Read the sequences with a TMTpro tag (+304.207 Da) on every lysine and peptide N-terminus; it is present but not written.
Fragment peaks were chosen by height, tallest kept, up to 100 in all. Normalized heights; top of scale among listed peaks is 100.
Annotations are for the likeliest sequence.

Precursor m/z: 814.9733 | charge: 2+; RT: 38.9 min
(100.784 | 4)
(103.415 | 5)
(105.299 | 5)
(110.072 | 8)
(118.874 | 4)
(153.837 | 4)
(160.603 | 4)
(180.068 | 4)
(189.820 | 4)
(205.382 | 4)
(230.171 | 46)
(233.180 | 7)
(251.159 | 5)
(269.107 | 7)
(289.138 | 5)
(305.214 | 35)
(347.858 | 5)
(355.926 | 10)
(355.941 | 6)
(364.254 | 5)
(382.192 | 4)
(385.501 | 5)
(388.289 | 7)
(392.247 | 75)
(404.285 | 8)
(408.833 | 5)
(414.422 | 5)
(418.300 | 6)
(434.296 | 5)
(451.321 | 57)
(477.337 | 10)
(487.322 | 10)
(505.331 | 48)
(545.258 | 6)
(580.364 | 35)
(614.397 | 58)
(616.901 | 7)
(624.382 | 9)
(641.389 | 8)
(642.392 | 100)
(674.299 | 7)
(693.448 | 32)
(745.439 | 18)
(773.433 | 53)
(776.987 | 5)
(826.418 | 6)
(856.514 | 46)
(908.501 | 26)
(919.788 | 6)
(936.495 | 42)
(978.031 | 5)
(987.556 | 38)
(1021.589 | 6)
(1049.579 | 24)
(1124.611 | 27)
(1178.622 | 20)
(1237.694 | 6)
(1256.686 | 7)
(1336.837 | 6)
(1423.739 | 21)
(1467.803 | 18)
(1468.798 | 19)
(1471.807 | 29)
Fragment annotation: 110.072 -> Imm-H, 269.107 -> internal-HM, 305.214 -> cleaved tag, 364.254 -> a1, 382.192 -> internal-LHM, 392.247 -> b1, 434.296 -> y1-NH3, 451.321 -> y1, 477.337 -> a2, 487.322 -> b2-H2O, 505.331 -> b2, 545.258 -> internal-LHMY, 580.364 -> y2, 614.397 -> a3, 624.382 -> b3-H2O, 642.392 -> b3, 693.448 -> y3, 745.439 -> a4, 773.433 -> b4, 856.514 -> y4, 908.501 -> a5, 936.495 -> b5, 987.556 -> y5, 1021.589 -> a6, 1049.579 -> b6, 1124.611 -> y6, 1178.622 -> b7, 1237.694 -> y7
Interpretation: SLHMYLEK - secure, 99%
Modified residues: only the fixed ones
Chemical formula: C62[13C]14H123N13[15N]4O19S
Error: +4.1 ppm
Matched intensity: 73%
Bonds covered: 7 of 7
Protein match: Enoyl-CoA delta isomerase 1, mitochondrial (Eci1, P42125)
Taxon: Mus musculus
Residues whose order the peaks leave open: none

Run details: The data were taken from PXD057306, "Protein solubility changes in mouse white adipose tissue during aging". Sample: Mus musculus. Recorded for this sample: run type: fraction series; material: white adipose tissue; fraction: basic pH reverse phase fraction 40. Digestion of the proteins employed trypsin. Spectra from Q Exactive HF, fragmentation method HCD.